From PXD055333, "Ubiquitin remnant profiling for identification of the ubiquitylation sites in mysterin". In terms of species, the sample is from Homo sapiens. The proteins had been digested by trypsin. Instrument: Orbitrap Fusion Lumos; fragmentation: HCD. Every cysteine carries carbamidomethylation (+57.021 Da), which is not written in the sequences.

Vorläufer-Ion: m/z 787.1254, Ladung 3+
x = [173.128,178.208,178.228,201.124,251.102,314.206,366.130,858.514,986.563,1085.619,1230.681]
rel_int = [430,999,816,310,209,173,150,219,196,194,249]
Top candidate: TVIIK(gg)YLESLVQTQQQLIK (0.90)
Formula: C107H183N27O32; Cleavages seen: 5 of 18; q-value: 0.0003
Peak identities:
y7: 858.514
y8: 986.563
y9: 1085.619
b2: 201.124
b3: 314.206
a2: 173.128